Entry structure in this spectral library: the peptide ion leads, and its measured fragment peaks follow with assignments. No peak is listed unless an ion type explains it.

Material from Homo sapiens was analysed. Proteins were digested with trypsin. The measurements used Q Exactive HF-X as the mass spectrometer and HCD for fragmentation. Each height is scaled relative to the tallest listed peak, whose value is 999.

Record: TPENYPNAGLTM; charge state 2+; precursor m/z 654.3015
BEGIN PEAKS
- [102.06, 58] <immonium E>
- [104.05, 69] <immonium M>
- [136.08, 108] <immonium Y>
- [150.06, 598] <y1>
- [171.11, 66] <a2>
- [187.14, 127] <internal LT-CO>
- [199.11, 86] <b2>
- [212.10, 79] <internal PN>
- [215.14, 116] <internal LT>
- [227.10, 70] <internal PE>
- [233.09, 65] <y2-H2O>
- [251.11, 999] <y2>
- [272.16, 68] <internal GLT>
- [283.14, 114] <internal PNA>
- [341.15, 105] <internal PEN>
- [403.20, 65] <y4-H2O>
- [442.19, 65] <b4>
- [504.21, 65] <internal PENY>
- [577.26, 120] <a5>
- [587.25, 79] <b5-H2O>
- [605.25, 254] <b5>
- [645.30, 53] <precursor-H2O 2+>
- [685.33, 153] <y7-H2O>
- [816.35, 112] <b7>
- [927.39, 160] <b9-NH3>
- [944.41, 250] <b9>
- [1039.48, 94] <b10-H2O>
- [1057.50, 90] <b10>
END PEAKS
Chance of being right: 99%